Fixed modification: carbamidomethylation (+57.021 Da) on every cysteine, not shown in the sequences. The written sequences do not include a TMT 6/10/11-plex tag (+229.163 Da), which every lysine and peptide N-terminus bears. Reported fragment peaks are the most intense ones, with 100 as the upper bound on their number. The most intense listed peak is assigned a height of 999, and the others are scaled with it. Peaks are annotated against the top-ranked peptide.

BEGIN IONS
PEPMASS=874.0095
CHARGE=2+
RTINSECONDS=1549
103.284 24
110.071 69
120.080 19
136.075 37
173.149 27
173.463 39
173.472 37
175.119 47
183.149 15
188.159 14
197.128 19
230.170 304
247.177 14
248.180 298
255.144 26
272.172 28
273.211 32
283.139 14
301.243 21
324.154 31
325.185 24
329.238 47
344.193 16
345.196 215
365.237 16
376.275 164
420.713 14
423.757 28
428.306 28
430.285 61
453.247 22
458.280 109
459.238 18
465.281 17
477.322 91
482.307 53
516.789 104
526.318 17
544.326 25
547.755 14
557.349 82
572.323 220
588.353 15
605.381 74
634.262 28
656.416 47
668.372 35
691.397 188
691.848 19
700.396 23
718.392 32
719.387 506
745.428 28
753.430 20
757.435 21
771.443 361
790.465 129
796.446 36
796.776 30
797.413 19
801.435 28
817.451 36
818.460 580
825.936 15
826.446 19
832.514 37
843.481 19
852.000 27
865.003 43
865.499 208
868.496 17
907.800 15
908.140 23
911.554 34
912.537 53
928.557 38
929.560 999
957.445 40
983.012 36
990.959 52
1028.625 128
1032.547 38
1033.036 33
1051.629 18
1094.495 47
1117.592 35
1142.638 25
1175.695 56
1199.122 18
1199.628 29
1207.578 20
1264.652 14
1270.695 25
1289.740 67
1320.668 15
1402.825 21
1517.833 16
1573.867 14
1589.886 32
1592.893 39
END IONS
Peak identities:
ion	m/z
immonium F	120.080
VP internal	197.128
cleaved tag	230.170
PLN internal	325.185
FVP internal	344.193
b1+	345.196
y1+	376.275
a2+	430.285
PLNQ internal	453.247
b2+	458.280
y6++	465.281
y2+	477.322
a3+	544.326
b3+	572.323
y8++	588.353
y3+	605.381
a4+	691.397
b4+	719.387
a5+	790.465
b5-NH3+	801.435
b5+	818.460
y5+	832.514
p-H2O++	865.003
p-NH3++	865.499
y6-H2O+	911.554
y6-NH3+	912.537
y6+	929.560
y7+	1028.625
b8+	1142.638
y8+	1175.695
b9+	1270.695
y9+	1289.740
y10+	1402.825
Proposed peptides:
1. DINFVPLNQTK, 99%
PTMs: only the fixed ones
Theoretical neutral mass: 1746.0082 Da
Error: -2.1 ppm
Matched intensity: 64%
Source protein: phenylalanine--tRNA ligase (CTHT_0024970, G0S5P2)
Residues: 171-181
Organism: Chaetomium thermophilum
Order not fixed by the main ion series: L7-N8

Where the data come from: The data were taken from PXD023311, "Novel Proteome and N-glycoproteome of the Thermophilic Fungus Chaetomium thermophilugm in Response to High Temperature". Sample from Thermochaetoides thermophila. Experimental condition: strain: CGMCC 3.17990; material: mycelium; medium: CCM medium; time: 3 days growth; temperature: 30, 50 and 55 °C mixed in one TMT set; fraction: 13. The peptides come from proteins digested with trypsin. Acquisition details: instrument Q Exactive Plus, fragmentation HCD.